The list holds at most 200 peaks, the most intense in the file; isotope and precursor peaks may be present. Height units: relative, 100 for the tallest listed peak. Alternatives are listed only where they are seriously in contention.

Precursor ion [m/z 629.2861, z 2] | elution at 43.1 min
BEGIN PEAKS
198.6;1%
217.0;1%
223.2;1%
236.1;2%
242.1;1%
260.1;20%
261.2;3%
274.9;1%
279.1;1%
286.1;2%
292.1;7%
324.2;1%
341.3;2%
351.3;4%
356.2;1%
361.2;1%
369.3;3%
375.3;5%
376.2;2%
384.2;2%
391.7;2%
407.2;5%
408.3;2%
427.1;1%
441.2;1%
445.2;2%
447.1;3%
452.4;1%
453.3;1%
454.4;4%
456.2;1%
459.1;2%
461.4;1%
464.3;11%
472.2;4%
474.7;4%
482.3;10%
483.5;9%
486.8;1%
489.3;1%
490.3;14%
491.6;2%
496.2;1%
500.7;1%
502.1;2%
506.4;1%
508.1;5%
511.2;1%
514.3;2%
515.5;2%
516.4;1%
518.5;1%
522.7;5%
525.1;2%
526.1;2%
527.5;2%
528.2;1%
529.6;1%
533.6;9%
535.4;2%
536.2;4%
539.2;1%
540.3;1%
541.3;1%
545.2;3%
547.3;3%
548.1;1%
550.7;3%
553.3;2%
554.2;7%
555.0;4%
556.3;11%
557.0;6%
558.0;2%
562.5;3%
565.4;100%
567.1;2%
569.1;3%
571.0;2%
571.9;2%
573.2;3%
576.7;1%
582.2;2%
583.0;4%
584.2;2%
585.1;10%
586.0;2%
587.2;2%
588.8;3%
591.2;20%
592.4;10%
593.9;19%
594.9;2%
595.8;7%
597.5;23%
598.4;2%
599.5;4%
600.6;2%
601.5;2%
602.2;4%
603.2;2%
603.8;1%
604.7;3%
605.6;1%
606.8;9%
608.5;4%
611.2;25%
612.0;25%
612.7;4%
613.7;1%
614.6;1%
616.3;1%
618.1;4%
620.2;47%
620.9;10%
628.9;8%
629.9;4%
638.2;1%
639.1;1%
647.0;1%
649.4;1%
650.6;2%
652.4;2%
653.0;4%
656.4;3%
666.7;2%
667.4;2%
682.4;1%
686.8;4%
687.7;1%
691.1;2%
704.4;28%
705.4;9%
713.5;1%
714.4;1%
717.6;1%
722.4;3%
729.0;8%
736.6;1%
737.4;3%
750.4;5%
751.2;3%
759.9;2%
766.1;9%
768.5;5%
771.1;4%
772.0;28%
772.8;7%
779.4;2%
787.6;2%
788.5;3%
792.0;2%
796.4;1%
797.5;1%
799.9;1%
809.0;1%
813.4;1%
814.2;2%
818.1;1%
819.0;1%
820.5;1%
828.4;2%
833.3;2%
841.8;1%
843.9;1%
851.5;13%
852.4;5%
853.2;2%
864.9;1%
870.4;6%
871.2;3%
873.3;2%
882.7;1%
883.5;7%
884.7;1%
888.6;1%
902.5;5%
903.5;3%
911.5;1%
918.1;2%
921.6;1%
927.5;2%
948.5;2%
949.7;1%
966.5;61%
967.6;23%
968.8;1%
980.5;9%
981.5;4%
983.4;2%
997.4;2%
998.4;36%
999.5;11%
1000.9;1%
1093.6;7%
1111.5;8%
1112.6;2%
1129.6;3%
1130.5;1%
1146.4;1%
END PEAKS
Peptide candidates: {"AGYN(+0.98)M(+15.99)LTDDIK": "99%"}
PTMs: deamidation on N4 and oxidation on M5
Formula: C53H84N12O21S
Calculated monoisotopic mass: 1256.5595 Da
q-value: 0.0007
From protein: LPXTG-motif cell wall anchor domain-containing protein/fimbrial isopeptide formation D2 domain-containing protein (SAMN02745229_01516, A0A1M5YIL5)
Taxon: Butyrivibrio fibrisolvens
Observed mass: 1256.558 Da
Fragment annotation: 260.1 [y2] | 292.1 [b3] | 375.3 [y3] | 407.2 [b4] | 408.3 [b4 M+1] | 472.2 [y4-18] | 490.3 [y4] | 536.2 [b5-18] | 554.2 [b5] | 565.4 [y9^2] | 591.2 [y5] | 592.4 [y5 M+1] | 593.9 [y10^2] | 620.2 [precursor-18^2] | 704.4 [y6] | 705.4 [y6 M+1] | 750.4 [b7-18] | 768.5 [b7] | 851.5 [y7] | 852.4 [y7 M+1] | 948.5 [y8-18] | 949.7 [y8-18 M+1] | 966.5 [y8] | 967.6 [y8 M+1] | 998.4 [b9] | 999.5 [b9 M+1] | 1093.6 [b10-18] | 1111.5 [b10 or y9-18] | 1129.6 [y9] | 1130.5 [y9 M+1]

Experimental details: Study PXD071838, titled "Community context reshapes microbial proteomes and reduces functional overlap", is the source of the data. The protease used was trypsin. Tandem mass spectra were obtained by CID. MS2 resolution: low (0.5 m/z tolerance).